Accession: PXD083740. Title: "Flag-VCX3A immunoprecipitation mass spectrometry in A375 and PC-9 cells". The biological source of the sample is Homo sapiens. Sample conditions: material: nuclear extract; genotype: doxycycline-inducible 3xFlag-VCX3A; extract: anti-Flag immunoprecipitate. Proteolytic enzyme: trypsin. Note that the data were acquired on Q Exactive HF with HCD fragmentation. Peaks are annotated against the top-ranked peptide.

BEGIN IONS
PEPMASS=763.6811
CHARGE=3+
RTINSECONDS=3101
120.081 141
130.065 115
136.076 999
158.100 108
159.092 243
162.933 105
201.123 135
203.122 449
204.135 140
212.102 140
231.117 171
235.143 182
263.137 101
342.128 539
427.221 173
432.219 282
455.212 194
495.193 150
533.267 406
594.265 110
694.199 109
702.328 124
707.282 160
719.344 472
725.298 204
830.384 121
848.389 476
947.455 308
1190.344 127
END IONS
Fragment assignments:
* 204.135 = y2 +GK
* 432.219 = y4 +NN
* 533.267 = y5 +T
* 719.344 = y6 +W
* 848.389 = y7 +E
* 947.455 = y8 +V
* 231.117 = b2 +MV
* 725.298 = b6
* 830.384 = y7-18
* 707.282 = b6-18
* 203.122 = a2
* 201.123 = int(VT)
* 235.143 = int(YV-28)
* 263.137 = int(YV)
* 342.128 = int(PED)
* 455.212 = int(PEDI)
* 495.193 = int(TDFM)
* 120.081 = F immonium
* 136.076 = Y immonium
* 159.092 = W immonium
Possible sequences:
1. MVTDFMPEDIYVEWTNNGK 99%
Calculated mass: 2288.0130 Da
Precursor error: +3.7 ppm
Bonds covered: 8 of 18
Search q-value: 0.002
Precursor neutral mass: 2288.021 Da
Residues the ladder does not order: M1-V2, T3-M6, P7-Y11, G18-K19